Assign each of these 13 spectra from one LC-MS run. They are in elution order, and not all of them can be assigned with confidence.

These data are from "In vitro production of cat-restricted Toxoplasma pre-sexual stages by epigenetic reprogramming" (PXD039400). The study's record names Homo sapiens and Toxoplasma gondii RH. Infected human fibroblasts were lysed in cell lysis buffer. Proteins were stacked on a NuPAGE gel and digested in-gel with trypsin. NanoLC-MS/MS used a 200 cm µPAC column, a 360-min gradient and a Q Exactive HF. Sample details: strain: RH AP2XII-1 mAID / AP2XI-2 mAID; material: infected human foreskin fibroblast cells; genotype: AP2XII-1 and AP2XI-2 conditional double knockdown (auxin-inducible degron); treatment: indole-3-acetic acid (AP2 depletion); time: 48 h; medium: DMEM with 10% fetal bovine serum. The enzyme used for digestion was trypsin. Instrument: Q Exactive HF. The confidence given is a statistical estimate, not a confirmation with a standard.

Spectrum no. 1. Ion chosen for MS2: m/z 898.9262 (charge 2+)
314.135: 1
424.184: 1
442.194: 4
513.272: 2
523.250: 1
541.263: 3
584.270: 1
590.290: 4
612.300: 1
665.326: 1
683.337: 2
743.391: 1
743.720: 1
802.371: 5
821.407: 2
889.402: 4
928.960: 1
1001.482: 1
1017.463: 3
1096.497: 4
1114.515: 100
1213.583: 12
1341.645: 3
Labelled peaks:
internal-PDT	314.14
internal-PDTQ	442.19
internal-PDTQV	541.26
b6	584.27
y6	590.29
b7-H2O	665.33
b7	683.34
y8	802.37
y9	889.40
y10	1017.46
y11-H2O	1096.50
y11	1114.52
y12	1213.58
y13	1341.65
Candidate: AAPDTQVPQSPDAASEGR, 90%
Elemental formula: C73H117N23O30
Share of listed intensity explained: 93%
Bonds covered: 7 of 17

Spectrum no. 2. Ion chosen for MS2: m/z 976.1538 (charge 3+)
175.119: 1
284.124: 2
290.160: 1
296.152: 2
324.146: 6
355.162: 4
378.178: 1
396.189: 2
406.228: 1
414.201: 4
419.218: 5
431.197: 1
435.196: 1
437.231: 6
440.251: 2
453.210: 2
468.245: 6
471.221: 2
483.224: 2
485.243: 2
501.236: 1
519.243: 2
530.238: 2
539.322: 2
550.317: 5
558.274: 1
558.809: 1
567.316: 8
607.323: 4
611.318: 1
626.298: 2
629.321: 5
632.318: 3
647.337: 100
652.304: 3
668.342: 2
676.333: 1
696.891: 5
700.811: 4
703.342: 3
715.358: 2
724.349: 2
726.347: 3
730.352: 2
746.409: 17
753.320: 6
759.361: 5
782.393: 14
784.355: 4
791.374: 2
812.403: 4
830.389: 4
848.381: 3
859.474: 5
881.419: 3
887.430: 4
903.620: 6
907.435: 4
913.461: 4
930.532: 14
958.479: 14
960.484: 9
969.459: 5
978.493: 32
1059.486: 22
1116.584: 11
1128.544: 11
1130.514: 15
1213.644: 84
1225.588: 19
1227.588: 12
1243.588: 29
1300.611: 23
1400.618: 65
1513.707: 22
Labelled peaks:
internal-PGE	284.12
internal-PGEA	355.16
y4	406.23
internal-PASGT	414.20
internal-PGEAL	468.25
b12²⁺	530.24
y12²⁺	558.81
internal-PGEALV	567.32
y13²⁺	607.32
y7-H2O	629.32
y7	647.34
b17-NH3²⁺	726.35
y8	746.41
b8	759.36
b9-H2O	812.40
b9	830.39
y9	859.47
b10	887.43
y10	930.53
b12	1059.49
y12	1116.58
b13	1130.51
y13	1213.64
b14-H2O	1225.59
b14	1243.59
b15	1300.61
Candidate: EKGQSGTAAGGDALGPASGTPGEALVPGSTASK, 90%
Elemental formula: C121H200N36O48
Share of listed intensity explained: 57%
Bonds covered: 14 of 32

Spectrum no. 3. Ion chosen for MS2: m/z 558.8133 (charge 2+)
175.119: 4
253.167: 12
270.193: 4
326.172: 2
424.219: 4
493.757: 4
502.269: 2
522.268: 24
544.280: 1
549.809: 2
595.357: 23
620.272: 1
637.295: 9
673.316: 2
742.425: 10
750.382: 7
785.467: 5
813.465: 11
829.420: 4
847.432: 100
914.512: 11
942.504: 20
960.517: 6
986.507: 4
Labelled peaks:
y1	175.12
b2-NH3	253.17
b2	270.19
internal-PLD	326.17
y7²⁺	424.22
y8-NH3²⁺	493.76
y8²⁺	502.27
y4	522.27
internal-PLDFA	544.28
precursor-H2O²⁺	549.81
b5	595.36
y5-NH3	620.27
y5	637.30
internal-PLDFAE	673.32
b6	742.43
y6	750.38
a7	785.47
b7	813.47
y7-H2O	829.42
y7	847.43
a8	914.51
b8	942.50
y8-NH3	986.51
Candidate: LRPLDFAER, 99%
Elemental formula: C50H81N15O14
Share of listed intensity explained: 98%
Bonds covered: 8 of 8

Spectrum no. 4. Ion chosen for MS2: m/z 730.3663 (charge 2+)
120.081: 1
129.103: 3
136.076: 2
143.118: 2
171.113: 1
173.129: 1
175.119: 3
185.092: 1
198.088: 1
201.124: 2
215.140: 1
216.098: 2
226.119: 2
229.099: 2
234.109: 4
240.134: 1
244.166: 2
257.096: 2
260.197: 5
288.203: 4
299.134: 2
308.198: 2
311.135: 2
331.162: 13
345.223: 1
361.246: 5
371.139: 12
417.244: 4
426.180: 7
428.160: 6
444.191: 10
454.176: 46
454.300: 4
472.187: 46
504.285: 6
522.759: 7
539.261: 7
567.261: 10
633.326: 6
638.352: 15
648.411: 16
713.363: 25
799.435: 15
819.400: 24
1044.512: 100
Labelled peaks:
a2	143.12
b2	171.11
y1	175.12
b3-H2O	240.13
y3	417.24
y8²⁺	522.76
y5	633.33
y6	819.40
y8	1044.51
Candidate: AVSGTPQWTDIER, 95%
Elemental formula: C63H98N18O22
Share of listed intensity explained: 34%
Bonds covered: 6 of 12

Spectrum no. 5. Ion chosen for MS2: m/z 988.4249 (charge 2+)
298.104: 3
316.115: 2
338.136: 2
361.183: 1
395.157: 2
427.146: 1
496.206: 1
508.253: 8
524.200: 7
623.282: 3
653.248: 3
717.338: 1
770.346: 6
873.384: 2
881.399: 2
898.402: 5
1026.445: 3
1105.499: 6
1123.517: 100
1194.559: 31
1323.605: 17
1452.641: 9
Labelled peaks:
internal-EGE-H2O	298.10
internal-EGE	316.12
b3	338.14
y3	361.18
b4	395.16
a5	496.21
y4	508.25
b5	524.20
y5	623.28
b6	653.25
y6	770.35
y7	898.40
y9-H2O	1105.50
y9	1123.52
y10	1194.56
y11	1323.61
y12	1452.64
Candidate: [Gln->pyro-Glu]-QPEGEEEAPQQFDFGER, 99%
Elemental formula: C85H118N22O33
Share of listed intensity explained: 96%
Bonds covered: 11 of 16

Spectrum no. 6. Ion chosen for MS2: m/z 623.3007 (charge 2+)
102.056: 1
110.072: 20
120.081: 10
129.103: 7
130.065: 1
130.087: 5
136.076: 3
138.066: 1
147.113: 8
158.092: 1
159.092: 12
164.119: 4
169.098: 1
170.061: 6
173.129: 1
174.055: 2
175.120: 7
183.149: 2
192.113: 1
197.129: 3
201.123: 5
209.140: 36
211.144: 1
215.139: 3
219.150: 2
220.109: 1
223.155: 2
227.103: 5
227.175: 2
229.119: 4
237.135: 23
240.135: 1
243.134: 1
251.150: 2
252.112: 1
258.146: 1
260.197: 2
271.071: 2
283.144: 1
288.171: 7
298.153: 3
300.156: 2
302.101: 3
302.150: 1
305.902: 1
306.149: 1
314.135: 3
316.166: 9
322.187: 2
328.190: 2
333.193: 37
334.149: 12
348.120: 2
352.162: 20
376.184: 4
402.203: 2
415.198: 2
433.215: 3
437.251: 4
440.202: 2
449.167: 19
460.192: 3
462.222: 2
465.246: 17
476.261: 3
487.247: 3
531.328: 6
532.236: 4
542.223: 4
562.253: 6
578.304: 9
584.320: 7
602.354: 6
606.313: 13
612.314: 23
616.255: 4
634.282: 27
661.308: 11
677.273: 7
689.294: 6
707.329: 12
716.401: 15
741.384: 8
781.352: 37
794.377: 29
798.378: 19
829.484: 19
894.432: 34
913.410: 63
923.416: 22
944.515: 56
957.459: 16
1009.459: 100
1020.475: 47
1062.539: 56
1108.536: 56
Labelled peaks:
immonium E	102.06
immonium H	110.07
immonium F	120.08
y1-H2O	129.10
y1-NH3	130.09
y1	147.11
immonium W	159.09
internal-DL-CO	201.12
a2	209.14
internal-DL	229.12
b2	237.14
internal-GED	302.10
y2-NH3	316.17
y2	333.19
b3-H2O	334.15
b3	352.16
internal-DLF	376.18
a4	437.25
internal-FGED	449.17
b4	465.25
a5	584.32
b5	612.31
y5	634.28
y6	781.35
b7	798.38
y7	894.43
b8	913.41
y8	1009.46
y9	1108.54
Candidate: HVDLFGEDWK, 99%
Elemental formula: C58H80N14O17
Share of listed intensity explained: 57%
Bonds covered: 8 of 9

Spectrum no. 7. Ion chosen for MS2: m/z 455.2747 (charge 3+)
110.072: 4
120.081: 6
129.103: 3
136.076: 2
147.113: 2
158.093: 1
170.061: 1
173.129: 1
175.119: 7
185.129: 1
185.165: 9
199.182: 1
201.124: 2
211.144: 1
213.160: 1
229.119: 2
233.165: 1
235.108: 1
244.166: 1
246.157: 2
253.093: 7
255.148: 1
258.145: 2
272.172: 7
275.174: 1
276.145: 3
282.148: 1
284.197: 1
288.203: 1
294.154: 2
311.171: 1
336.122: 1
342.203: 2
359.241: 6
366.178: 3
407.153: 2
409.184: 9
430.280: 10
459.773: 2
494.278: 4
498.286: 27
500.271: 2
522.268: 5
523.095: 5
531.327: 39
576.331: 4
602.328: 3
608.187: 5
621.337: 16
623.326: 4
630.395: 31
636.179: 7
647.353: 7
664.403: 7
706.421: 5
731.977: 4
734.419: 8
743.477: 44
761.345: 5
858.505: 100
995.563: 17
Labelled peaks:
immonium H	110.07
y1-NH3	158.09
internal-VT-CO	173.13
y1	175.12
internal-AL	185.13
a2	185.17
internal-VT	201.12
b2	213.16
internal-DL	229.12
y2	246.16
internal-HD	253.09
internal-GVH	294.15
b6²⁺	311.17
y3	359.24
internal-HDL	366.18
internal-GVHD	409.18
y4	430.28
y9²⁺	498.29
y5	531.33
y11²⁺	576.33
b6	621.34
y6	630.40
a7	706.42
b7	734.42
y7	743.48
y8	858.51
y9	995.56
Candidate: LVGVHDLVTALAR, 99%
Elemental formula: C61H106N18O17
Share of listed intensity explained: 78%
Bonds covered: 10 of 12

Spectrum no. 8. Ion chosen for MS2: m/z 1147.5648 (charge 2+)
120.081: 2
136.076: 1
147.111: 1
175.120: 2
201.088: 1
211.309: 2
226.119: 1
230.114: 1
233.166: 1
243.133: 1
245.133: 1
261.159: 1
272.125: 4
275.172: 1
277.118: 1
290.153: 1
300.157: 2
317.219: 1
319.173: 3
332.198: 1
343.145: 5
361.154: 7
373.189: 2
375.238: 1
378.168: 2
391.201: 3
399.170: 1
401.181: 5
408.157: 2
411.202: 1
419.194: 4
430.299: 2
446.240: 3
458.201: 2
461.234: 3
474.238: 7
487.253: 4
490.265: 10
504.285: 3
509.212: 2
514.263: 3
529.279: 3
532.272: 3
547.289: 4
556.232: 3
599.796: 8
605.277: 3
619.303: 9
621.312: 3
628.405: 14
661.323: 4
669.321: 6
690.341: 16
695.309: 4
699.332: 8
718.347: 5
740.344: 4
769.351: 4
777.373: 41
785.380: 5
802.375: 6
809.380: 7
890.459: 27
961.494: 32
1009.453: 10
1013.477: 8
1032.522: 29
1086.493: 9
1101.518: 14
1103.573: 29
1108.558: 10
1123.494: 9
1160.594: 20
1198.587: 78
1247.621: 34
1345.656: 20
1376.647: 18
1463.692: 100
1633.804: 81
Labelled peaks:
immonium F	120.08
y1	147.11
b2	201.09
internal-FL-CO	233.17
internal-LE	243.13
internal-FL	261.16
b3	272.13
y3	275.17
internal-LEG	300.16
internal-AFL	332.20
a4	391.20
b4-H2O	401.18
b4	419.19
y6	490.27
a5	504.29
b5-H2O	514.26
b5	532.27
y7	619.30
b6	661.32
y8	690.34
b7	718.35
y9	777.37
y10	890.46
y11	961.49
y12	1032.52
y13	1103.57
y14	1160.59
y15	1247.62
y16	1376.65
y17	1463.69
y19	1633.80
Candidate: EAAFLEGLSESGAAALSAEGSAGAK, 99%
Elemental formula: C97H156N26O38
Share of listed intensity explained: 62%
Bonds covered: 20 of 24

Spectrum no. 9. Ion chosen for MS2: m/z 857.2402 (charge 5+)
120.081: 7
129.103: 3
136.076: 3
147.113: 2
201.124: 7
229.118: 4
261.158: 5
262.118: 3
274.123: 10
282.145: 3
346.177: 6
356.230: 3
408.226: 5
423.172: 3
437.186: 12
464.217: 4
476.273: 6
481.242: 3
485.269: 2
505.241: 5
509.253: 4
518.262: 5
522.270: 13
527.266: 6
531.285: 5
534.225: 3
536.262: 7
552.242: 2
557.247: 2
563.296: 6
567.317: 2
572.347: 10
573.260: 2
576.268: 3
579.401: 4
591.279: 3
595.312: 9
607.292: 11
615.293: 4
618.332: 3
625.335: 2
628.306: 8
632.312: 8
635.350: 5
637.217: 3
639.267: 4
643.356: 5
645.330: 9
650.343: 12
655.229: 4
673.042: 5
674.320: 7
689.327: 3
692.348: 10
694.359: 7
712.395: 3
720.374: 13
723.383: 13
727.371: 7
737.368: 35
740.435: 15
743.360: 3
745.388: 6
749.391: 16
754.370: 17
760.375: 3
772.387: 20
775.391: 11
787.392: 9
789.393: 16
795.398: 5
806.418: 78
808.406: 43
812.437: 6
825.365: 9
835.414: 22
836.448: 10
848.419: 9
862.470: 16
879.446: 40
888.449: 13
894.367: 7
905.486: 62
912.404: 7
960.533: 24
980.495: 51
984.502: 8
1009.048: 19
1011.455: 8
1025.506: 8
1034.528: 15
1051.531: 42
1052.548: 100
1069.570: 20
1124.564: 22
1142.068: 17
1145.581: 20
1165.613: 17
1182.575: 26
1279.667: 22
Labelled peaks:
immonium F	120.08
y1-H2O	129.10
immonium Y	136.08
y1	147.11
a2	201.12
b2	229.12
y5	572.35
b5-H2O	573.26
b5	591.28
y19³⁺	673.04
b6-H2O	674.32
y13²⁺	712.40
y7	740.44
b7-H2O	787.39
y16²⁺	862.47
y18²⁺	960.53
y19²⁺	1009.05
b19²⁺	1025.51
Candidate: DLFSQTLYTVSVSAVHDEGESPPVTAQETTRPVPAPTNLK, 90%
Elemental formula: C188H297N49O65
Share of listed intensity explained: 12%
Bonds covered: 10 of 39
Further peaks fit a co-eluting peptide: QKVEGTEPTTAFNLFVGNLNFNK (3+), giving y2 261.16, b3 356.23, y3 408.23, b4 485.27, y4 522.27, y5 635.35, y6 749.39, b7 772.39, y7 806.42, y8 905.49, y9 1052.55

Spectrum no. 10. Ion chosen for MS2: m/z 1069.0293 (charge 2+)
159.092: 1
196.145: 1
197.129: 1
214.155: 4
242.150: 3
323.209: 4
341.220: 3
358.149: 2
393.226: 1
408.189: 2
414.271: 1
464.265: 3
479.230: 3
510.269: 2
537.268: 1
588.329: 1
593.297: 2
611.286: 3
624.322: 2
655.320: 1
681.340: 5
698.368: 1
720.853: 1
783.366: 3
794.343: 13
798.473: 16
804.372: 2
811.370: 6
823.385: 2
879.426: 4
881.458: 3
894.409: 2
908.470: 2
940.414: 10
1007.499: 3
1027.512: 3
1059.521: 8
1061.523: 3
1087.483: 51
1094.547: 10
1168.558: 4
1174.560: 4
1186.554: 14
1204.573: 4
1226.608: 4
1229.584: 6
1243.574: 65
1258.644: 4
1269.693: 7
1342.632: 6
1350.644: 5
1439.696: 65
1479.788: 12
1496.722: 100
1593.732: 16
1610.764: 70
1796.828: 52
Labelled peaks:
y7-NH3	894.41
y9	1168.56
b11	1226.61
y11-H2O	1350.64
y12	1439.70
b13	1496.72
Candidate: NPLEPFASLEQNREEAHR, 60%

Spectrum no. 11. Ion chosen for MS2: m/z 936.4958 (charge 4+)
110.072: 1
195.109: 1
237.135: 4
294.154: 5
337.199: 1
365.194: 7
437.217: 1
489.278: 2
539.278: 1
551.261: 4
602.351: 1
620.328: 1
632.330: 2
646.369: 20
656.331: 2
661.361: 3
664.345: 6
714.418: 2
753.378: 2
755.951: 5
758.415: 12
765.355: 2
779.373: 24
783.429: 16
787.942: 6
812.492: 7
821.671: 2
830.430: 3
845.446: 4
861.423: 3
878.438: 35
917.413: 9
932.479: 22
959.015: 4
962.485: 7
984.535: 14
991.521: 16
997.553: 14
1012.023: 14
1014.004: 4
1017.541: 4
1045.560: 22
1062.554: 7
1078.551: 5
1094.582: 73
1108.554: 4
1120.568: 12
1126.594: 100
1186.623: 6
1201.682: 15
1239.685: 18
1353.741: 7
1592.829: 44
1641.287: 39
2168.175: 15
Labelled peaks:
immonium H	110.07
b2	237.14
b3	294.15
a4	337.20
b4	365.19
y5	646.37
b15²⁺	779.37
y6	783.43
b18²⁺	962.49
y8	997.55
b19²⁺	1012.02
y29³⁺	1094.58
y9	1126.59
y10	1239.69
y28²⁺	1592.83
Candidate: VHGAPPPSAEEEENLRPLVPAEAILETLHPFVQR, 90%
Elemental formula: C168H264N46O51
Share of listed intensity explained: 53%
Bonds covered: 13 of 33

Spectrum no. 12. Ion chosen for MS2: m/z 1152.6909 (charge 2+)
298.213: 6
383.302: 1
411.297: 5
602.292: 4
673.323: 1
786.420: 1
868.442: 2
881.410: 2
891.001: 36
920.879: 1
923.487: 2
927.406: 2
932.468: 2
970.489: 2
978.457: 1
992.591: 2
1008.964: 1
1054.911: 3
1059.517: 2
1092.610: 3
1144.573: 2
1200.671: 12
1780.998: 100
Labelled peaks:
b3	298.21
a4	383.30
b4	411.30
y18²⁺	891.00
y12	1200.67
y18	1781.00
Candidate: AIILIPPVTSVGGSNLVSALLNR, 60%

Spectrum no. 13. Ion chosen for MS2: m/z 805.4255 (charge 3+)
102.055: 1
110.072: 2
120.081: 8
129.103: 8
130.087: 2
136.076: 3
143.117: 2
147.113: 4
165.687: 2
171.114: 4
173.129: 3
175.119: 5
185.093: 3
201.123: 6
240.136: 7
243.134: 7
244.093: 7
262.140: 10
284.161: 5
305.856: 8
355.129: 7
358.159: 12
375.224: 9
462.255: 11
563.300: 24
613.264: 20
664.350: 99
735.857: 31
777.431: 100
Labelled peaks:
immonium E	102.06
immonium F	120.08
y1-H2O	129.10
y1-NH3	130.09
a2	143.12
y1	147.11
b2	171.11
internal-VT-CO	173.13
internal-VT	201.12
internal-LE	243.13
internal-DQ	244.09
y2	262.14
internal-LED	358.16
y3	375.22
y4	462.26
y5	563.30
y6	664.35
y7	777.43
Candidate: AVTC[Carbamidomethyl]LFFSLLEDQLITTSIDK, 90%
Elemental formula: C109H176N24O35S
Share of listed intensity explained: 77%
Bonds covered: 8 of 20